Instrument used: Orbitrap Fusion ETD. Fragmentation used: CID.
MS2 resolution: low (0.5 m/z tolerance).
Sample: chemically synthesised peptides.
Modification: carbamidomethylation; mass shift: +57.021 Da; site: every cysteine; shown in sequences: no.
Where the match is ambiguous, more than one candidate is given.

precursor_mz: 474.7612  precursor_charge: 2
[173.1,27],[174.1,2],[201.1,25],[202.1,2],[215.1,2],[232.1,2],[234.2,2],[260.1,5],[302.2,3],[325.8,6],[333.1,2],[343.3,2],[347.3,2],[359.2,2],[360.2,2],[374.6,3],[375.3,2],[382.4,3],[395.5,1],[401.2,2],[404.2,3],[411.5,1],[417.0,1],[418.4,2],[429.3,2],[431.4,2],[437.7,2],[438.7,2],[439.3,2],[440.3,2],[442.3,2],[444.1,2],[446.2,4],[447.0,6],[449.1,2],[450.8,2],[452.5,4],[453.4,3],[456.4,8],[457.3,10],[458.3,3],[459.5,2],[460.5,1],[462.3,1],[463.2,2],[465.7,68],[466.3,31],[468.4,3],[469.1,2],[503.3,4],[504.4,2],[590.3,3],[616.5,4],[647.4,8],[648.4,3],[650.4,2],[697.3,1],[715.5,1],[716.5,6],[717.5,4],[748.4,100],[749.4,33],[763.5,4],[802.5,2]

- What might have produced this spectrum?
  TVTGWGLSK (confidence 0.99)

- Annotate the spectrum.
  748.4 -> y7, 465.7 -> prec-H2O²⁺, 749.4 -> y7+i, 173.1 -> a2, 201.1 -> b2, 647.4 -> y6, 302.2 -> b3, 404.2 -> y4, 590.3 -> y5, 648.4 -> y6+i, 347.3 -> y3, 802.5 -> b8

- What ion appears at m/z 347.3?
  m/z 347.3 is identified as y3, representing the last 3 residues (LSK), charge 1+.

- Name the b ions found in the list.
  b2, b3 and b8.